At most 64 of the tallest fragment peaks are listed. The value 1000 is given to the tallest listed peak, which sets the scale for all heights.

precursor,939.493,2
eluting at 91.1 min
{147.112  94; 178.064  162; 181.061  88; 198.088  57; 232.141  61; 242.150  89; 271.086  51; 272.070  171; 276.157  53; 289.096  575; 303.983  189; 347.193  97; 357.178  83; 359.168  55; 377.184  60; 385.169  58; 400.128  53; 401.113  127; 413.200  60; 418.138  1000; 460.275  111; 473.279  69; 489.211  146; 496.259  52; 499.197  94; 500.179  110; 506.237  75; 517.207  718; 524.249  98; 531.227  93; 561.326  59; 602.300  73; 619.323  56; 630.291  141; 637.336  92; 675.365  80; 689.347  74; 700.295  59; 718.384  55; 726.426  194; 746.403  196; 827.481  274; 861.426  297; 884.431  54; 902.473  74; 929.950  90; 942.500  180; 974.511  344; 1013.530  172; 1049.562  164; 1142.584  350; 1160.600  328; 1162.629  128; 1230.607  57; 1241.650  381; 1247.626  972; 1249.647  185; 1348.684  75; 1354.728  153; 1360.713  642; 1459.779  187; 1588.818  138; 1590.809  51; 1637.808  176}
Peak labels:
y2+	232.141
b4-H2O+	359.168
b4+	377.184
internal ADTP	385.169
y4+	473.279
a5+	496.259
b5-H2O+	506.237
b5+	524.249
b6-H2O+	619.323
b6+	637.336
b7-H2O+	718.384
y7+	726.426
y8+	827.481
y9+	942.500
y10+	1013.530
y11+	1142.584
y12+	1241.650
y13+	1354.728
Top hit: AFTGFIVEADTPGVQIGR
ID confidence: 99%
Lower-ranked matches: none
Molecular formula: C85H132N22O26
Calculated monoisotopic mass: 1876.9683 Da
Explained intensity: 22%
Backbone bonds with an ion: 10 of 17
Taxon: Bos taurus
Measured neutral mass: 1876.971 Da
Order not shown by the fragments: A1-G4, P12-V14, Q15-I16, G17-R18

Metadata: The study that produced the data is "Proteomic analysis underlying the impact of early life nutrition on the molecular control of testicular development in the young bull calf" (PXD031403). Organism: Bos taurus. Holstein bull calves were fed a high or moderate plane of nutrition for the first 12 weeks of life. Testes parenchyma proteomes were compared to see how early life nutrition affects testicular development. Experimental condition: material: testes parenchyma. Protease used: trypsin. The peptide ions were fragmented by HCD; the mass spectrometer was Q Exactive.